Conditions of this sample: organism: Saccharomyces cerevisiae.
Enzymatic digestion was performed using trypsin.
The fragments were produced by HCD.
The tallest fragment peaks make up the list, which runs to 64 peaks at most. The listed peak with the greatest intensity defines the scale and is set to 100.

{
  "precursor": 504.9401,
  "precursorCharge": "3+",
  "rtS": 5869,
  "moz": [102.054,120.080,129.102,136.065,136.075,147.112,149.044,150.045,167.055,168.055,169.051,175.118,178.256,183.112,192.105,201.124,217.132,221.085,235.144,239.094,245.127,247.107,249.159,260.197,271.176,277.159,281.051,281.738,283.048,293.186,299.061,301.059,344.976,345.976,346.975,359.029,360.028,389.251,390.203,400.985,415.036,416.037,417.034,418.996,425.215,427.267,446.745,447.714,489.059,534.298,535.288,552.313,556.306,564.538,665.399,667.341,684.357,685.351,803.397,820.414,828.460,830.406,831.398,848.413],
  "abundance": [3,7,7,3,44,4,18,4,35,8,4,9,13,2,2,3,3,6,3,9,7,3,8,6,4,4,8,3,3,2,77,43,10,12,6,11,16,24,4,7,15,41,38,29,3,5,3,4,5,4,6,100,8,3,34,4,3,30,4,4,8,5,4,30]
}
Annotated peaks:
175.12  y1
389.25  y3
552.31  y4
665.40  y5
828.46  y6
427.27  b4
556.31  b5
685.35  b6
848.41  b7
271.18  y2-NH3
534.30  y4-H2O
535.29  y4-NH3
667.34  b6-H2O
830.41  b7-H2O
820.41  a7
102.05  imm(E)
136.08  imm(Y)
Hits:
1. KNALEEYIYTLR (0.99)
Modified residues: none
Calculated monoisotopic mass: 1511.7984 Da
Share of listed intensity explained: 38%
Bonds covered: 7 of 11
Precursor neutral mass: 1511.798 Da
Order not shown by the fragments: K1-L4, T10-L11